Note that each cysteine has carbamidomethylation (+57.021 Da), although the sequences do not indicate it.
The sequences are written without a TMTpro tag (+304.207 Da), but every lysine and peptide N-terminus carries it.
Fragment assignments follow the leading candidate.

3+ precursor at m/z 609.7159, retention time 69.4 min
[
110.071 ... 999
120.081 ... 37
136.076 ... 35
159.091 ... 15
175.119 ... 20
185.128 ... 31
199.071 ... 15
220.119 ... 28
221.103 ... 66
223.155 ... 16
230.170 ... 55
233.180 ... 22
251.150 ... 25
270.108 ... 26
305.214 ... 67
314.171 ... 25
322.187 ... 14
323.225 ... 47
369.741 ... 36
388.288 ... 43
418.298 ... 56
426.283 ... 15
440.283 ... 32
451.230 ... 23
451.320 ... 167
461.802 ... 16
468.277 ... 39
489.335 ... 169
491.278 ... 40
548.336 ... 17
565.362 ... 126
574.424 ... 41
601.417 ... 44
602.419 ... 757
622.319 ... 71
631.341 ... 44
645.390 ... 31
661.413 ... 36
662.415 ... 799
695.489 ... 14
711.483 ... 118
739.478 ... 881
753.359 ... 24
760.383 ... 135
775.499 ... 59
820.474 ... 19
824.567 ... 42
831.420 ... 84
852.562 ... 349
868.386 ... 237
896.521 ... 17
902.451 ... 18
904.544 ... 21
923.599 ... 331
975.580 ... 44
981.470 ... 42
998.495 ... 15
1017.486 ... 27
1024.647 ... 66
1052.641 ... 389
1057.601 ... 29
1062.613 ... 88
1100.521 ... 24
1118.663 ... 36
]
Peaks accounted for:
y1 +K	451.320
y2 +N	565.362
y3 +P	662.415
y4 +I	775.499
y5 +E	904.544
y6 +A	975.580
b1 +L	418.298
b2 +A	489.335
b3 +L	602.419
b4 +H	739.478
b5 +L	852.562
b6 +A	923.599
b7 +E	1052.641
y2-NH3	548.336
y3-NH3	645.390
a3	574.424
a4	711.483
a5	824.567
a7	1024.647
internal-AL	185.128
internal-LH-CO	223.155
internal-LH	251.150
internal-LAE	314.171
internal-ALH	322.187
internal-HLAE	451.230
H immonium	110.071
whole tag	305.214
Rank 1: LALHLAEIPNK
Match probability: 99%
PTMs: only the fixed ones | Chemical formula: C72[13C]14H145N17[15N]4O21 | Theoretical neutral mass: 1826.1275 Da | Error: -0.9 ppm | Explained intensity: 78% | Bonds covered: 10 of 10 | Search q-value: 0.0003 | Precursor neutral mass: 1826.126 Da

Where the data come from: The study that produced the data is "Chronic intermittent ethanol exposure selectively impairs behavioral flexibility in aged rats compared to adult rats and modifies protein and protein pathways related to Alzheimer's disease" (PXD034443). Material from Rattus norvegicus was analysed. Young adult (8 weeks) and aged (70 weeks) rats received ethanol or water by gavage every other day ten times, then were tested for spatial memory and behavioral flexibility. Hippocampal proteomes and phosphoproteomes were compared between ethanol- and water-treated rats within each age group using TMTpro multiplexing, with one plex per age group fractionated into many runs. Sample details: material: hippocampus; time: young adult (8 weeks old at start); tmt mix: ethanol gavage and water gavage rats; fraction: 15. The protein sample was treated with trypsin for digestion. The instrument was Q Exactive HF.